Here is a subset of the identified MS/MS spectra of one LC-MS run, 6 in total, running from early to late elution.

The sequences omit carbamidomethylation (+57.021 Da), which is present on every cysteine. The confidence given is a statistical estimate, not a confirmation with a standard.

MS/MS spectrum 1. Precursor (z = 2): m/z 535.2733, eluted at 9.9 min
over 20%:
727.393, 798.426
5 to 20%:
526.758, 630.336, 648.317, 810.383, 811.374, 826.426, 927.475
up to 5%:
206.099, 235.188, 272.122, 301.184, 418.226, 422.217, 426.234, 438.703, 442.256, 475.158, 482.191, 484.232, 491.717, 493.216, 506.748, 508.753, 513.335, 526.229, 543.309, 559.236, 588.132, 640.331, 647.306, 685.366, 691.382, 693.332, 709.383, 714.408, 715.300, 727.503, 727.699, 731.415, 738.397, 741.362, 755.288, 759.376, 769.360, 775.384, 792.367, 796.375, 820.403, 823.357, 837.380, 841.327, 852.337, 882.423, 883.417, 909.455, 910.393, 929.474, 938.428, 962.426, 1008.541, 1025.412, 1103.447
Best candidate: AAEAPSTPTPK (very high, 99%)
Share of listed intensity explained: 55%
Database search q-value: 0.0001
From protein: Nuclear pore complex NUP2/50/61 domain-containing protein (PDIGIT_LOCUS12671, A0A9W4UNN2)
Organism: Periconia digitata
Identified fragments:
y4	442.26
y5	543.31
y6	630.34
y7	727.39
y8	798.43
y9	927.48
b3	272.12
y7-H2O	709.38
y9-H2O	909.46
parent-NH3^2	526.76

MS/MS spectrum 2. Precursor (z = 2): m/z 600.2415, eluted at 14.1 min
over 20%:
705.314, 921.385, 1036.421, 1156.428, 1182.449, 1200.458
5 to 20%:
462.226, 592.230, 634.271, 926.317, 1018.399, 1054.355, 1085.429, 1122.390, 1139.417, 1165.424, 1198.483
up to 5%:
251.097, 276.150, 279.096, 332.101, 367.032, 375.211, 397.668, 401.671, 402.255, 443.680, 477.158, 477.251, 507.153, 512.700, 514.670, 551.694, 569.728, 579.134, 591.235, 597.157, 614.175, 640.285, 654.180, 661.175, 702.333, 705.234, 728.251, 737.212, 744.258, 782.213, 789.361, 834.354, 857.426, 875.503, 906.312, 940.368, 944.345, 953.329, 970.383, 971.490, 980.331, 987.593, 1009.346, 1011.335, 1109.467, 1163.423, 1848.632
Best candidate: YDSEAGDEWK (very high, 99%)
Share of listed intensity explained: 26%
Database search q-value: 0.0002
From protein: Arf-GAP domain-containing protein (PDIGIT_LOCUS10477, A0A9W4UJZ0)
Organism: Periconia digitata
Identified fragments:
y3	462.23
y5	634.27
y6	705.31
y7	834.35
y8	921.39
y9	1036.42
b2	279.10
y9-H2O	1018.40
b4-H2O	477.16
a2	251.10
parent-H2O^2	591.24

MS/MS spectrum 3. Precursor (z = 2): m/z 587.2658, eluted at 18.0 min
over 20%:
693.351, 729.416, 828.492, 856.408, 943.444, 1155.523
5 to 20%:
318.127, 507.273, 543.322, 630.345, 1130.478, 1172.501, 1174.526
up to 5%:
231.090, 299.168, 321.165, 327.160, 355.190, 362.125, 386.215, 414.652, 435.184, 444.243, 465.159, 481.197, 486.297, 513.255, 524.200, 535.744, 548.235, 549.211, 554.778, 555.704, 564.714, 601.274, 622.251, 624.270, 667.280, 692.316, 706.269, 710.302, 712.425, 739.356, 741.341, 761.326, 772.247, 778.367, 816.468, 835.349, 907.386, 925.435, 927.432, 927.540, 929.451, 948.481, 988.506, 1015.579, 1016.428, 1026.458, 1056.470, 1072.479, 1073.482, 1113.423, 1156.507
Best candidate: TESYWSVSSK (very high, 99%)
Share of listed intensity explained: 44%
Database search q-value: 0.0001
From protein: FAD-binding PCMH-type domain-containing protein (PDIGIT_LOCUS2722, A0A9W4U5B7)
Organism: Periconia digitata
Identified fragments:
y5	507.27
y6	693.35
y7	856.41
y8	943.44
y9	1072.48
b3	318.13
b4	481.20
y8-H2O	925.44
b7-H2O	835.35
y9 M+1	1073.48
Probable co-eluting peptide: ASSVVVSGTPIR/2 at m/z 586.83, with b5 444.24, y4 486.30, y5 543.32, b7 630.35, y7 729.42, y8 828.49

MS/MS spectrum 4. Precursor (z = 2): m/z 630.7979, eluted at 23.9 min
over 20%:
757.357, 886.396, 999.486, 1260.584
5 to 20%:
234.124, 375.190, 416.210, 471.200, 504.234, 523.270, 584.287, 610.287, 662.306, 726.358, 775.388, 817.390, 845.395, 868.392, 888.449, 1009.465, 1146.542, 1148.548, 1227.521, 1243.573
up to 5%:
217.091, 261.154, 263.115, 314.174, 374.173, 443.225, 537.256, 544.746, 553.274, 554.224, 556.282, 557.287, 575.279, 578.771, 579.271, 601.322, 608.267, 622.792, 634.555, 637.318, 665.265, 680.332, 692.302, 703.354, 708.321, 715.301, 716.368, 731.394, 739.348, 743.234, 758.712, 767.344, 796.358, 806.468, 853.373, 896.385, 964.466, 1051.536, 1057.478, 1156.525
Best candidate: NFLEFGHPDGK (very high, 99%)
Share of listed intensity explained: 61%
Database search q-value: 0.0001
From protein: J domain-containing protein (PDIGIT_LOCUS9580, A0A9W4ULK4)
Organism: Periconia digitata
Identified fragments:
y4	416.21
y5	553.27
y6	610.29
y7	757.36
y8	886.40
y9	999.49
y10	1146.54
b4	504.23
b6	708.32
b7	845.40
b9	1057.48
y7-H2O	739.35
y8-H2O	868.39
a2	234.12
a6	680.33
a7	817.39
parent	1260.58

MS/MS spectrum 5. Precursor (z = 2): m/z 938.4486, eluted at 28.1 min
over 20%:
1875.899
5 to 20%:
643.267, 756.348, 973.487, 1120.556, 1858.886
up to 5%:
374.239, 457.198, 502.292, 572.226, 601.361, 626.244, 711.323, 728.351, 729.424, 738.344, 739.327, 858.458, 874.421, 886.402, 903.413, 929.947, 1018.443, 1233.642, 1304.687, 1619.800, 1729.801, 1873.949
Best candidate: AGQAEDALFDEQVQQVK (very high, 99%)
Share of listed intensity explained: 94%
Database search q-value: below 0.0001
From protein: methylisocitrate lyase (PDIGIT_LOCUS1360, A0A9W4U4R8)
Organism: Periconia digitata
Identified fragments:
y3	374.24
y4	502.29
y5	601.36
y6	729.42
y7	858.46
y8	973.49
y9	1120.56
y10	1233.64
y11	1304.69
y14	1619.80
y15^2	874.42
b5	457.20
b6	572.23
b7	643.27
b8	756.35
b9	903.41
b10	1018.44
b16	1729.80
b7-NH3	626.24
b8-H2O	738.34
b8-NH3	739.33
b9-NH3	886.40
a8	728.35
parent-NH3^2	929.95
parent	1875.90

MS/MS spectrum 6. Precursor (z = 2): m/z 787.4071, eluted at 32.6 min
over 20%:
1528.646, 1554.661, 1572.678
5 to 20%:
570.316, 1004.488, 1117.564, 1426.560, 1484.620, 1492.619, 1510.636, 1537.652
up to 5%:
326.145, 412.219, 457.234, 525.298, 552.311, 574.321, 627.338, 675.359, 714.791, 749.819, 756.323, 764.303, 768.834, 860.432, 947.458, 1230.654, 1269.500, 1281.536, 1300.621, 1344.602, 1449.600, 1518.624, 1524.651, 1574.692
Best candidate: GQSALLGSGDLEDALK (high, 90%)
Share of listed intensity explained: 17%
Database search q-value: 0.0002
From protein: Poly [ADP-ribose] polymerase (PDIGIT_LOCUS2856, A0A9W4U4P9)
Organism: Periconia digitata
Identified fragments:
y8	860.43
y9	947.46
y10	1004.49
y11	1117.56
y12	1230.65
b5	457.23
b6	570.32
b7	627.34
b4-H2O	326.15
b6-H2O	552.31

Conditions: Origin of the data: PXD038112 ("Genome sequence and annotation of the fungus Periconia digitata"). Species sampled: Periconia digitata. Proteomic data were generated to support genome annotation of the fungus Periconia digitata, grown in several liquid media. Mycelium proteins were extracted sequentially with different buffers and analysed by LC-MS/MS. Mycelium ground in liquid nitrogen, sequential Tris/NaCl/urea/guanidine extraction, reduction, alkylation, trypsin digestion, C18 cleanup; nanoUHPLC timsTOF Pro PASEF DDA, Aurora C18 column, 57 min gradient. The peptides come from proteins digested with trypsin. Instrument of acquisition: timsTOF Pro.